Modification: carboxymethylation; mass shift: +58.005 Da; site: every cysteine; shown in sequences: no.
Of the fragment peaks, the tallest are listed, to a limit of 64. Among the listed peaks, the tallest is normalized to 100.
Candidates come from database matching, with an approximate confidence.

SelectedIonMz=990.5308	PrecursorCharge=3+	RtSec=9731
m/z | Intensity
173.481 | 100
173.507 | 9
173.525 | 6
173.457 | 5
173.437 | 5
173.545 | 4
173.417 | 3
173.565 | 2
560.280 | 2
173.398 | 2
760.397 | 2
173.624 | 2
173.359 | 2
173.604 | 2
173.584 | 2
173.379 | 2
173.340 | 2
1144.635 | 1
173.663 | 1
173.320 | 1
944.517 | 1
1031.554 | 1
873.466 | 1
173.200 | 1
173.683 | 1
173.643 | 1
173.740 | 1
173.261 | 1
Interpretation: SSESPTANVLLSPLSVATALSALSLGAEQR (60%); or something else (40%)
Annotated peaks: 560.280: y5, 760.397: y7, 944.517: y9, 1031.554: y10, 1144.635: y11

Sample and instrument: The biological source of the sample is Sus scrofa. Sample conditions: material: vocal fold; treatment: decellularized. Cleavage enzyme: trypsin. Data acquired on Orbitrap Fusion.